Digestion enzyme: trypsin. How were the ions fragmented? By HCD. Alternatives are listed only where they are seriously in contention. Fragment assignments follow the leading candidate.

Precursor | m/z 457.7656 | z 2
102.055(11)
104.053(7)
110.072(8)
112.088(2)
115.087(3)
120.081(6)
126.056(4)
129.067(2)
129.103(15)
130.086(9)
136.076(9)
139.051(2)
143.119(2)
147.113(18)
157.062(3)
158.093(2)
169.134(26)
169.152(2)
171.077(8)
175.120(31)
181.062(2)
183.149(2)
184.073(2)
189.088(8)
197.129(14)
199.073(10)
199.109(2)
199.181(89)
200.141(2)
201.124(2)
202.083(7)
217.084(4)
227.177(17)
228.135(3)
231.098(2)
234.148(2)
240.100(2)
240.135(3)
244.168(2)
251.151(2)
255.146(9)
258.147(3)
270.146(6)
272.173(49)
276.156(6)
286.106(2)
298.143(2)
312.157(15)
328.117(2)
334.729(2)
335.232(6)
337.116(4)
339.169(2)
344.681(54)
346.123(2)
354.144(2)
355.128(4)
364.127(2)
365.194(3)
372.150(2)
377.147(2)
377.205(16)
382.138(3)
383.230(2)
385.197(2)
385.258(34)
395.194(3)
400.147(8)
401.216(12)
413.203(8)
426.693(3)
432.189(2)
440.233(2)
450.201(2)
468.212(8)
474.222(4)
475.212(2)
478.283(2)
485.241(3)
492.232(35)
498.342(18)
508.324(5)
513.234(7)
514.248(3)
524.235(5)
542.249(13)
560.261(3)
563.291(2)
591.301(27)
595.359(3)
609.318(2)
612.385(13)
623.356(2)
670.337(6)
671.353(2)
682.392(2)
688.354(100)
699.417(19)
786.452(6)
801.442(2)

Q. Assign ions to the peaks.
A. imm(E) 102.055; y1-18 129.103; y1-17 130.086; y1 147.113; internal PV-28 169.134; internal DT-28 189.088; internal PV 197.129; internal DT-18 199.073; a2 199.181; internal DT 217.084; b2 227.177; internal TE 231.098; y2-18 258.147; y2 276.156; internal PVD 312.157; internal DTE-18 328.117; y6^2 344.681; internal DTE 346.123; y3 377.205; internal PVDT 413.203; y4-18 474.222; y4 492.232; internal PVDTE 542.249; y5 591.301; y6-18 670.337; y6 688.354; y7 801.442

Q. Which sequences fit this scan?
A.
1. LIPVDTEK (prob. 99%)

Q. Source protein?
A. Cytochrome c oxidase assembly protein COX11, mitochondrial (COX11, P19516), residues 132 to 139.

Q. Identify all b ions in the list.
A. b2.

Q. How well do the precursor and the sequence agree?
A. Referenced to the computed m/z of 457.7633, the error is +5.0 ppm.